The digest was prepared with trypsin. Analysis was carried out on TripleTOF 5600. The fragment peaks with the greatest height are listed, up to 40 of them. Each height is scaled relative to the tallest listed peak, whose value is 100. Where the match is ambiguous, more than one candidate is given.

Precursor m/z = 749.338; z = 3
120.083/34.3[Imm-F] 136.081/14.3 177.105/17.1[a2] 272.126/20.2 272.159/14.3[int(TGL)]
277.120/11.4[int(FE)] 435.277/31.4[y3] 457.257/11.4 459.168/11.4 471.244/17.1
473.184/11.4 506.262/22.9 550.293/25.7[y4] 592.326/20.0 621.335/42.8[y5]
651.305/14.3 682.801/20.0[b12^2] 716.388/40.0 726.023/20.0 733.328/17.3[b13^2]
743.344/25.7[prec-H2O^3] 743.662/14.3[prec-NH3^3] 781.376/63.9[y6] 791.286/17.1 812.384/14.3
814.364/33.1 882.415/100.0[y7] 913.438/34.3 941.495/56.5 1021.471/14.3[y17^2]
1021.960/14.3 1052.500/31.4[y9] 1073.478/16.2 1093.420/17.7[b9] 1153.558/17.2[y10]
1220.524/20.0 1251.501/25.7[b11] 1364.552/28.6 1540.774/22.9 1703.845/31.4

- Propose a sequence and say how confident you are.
  GFFEC[Carbamidomethyl]THDVTGLTC[Carbamidomethyl]ADFLR - near certain

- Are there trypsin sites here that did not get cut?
  Missed sites: 0.

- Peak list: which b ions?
  b9, b11, b12 and b13.

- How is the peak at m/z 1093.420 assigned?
  Peak at m/z 1093.420, assigned b9: the first 9 residues (GFFECTHDV), charge 1+.